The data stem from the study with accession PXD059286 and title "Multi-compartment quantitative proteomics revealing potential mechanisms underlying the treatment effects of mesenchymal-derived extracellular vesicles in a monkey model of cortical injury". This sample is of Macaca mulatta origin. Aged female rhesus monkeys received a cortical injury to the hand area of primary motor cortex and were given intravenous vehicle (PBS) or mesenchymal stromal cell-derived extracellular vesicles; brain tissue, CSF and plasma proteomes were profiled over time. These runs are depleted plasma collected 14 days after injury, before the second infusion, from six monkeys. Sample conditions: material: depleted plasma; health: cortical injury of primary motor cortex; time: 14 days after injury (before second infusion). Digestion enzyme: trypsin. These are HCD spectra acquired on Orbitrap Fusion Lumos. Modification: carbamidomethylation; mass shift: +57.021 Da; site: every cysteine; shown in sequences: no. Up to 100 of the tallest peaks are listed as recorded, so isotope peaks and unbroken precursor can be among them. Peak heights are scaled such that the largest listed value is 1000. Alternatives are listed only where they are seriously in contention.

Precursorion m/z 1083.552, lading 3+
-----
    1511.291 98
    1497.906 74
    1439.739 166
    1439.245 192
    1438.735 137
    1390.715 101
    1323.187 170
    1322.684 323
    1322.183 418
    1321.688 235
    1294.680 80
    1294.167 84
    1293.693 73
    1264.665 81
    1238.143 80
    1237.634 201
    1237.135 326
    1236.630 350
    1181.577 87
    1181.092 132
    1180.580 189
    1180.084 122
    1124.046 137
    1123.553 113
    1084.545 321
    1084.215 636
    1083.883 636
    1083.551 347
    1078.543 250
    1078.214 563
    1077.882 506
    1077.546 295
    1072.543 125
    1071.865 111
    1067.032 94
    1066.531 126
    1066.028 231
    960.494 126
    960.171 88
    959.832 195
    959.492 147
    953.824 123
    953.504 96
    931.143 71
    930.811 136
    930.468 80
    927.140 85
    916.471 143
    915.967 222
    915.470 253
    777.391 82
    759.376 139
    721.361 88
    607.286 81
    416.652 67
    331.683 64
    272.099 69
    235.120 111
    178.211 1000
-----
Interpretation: EVGSPHGIILDSVDAAFVCPGSSRLHIMAGR
P(correct): 90%
Bond coverage: 8 of 30 | Neutral mass: 3247.634 Da | Stretches of unproven order: E1-S4, P5-H6, G7-I8, S12-D14, A15-V18, C19-R31
Identified fragments: y13++ (721.361), y17++ (915.470), y20++ (1066.028), y21++ (1123.553), y22++ (1180.084), y23++ (1236.630), y25++ (1321.688), y27++ (1438.735), b6 (607.286), b8 (777.391), y12-NH3 (1264.665), b8-H2O (759.376), prec-H2O+++ (1077.546), prec+++ (1083.551), int PH (235.120), y17++ isotope (915.967), y17++ 2nd isotope (916.471), y20++ isotope (1066.531), y20++ 2nd isotope (1067.032), prec-H2O+++ isotope (1077.882), prec-H2O+++ 2nd isotope (1078.214), prec-H2O+++ 3rd isotope (1078.543), prec+++ isotope (1083.883), prec+++ 2nd isotope (1084.215), prec+++ 3rd isotope (1084.545), y21++ isotope (1124.046), y22++ isotope (1180.580), y22++ 2nd isotope (1181.092), y23++ isotope (1237.135), y23++ 2nd isotope (1237.634), y23++ 3rd isotope (1238.143), y25++ isotope (1322.183), y25++ 2nd isotope (1322.684), y25++ 3rd isotope (1323.187), y27++ isotope (1439.245), y27++ 2nd isotope (1439.739)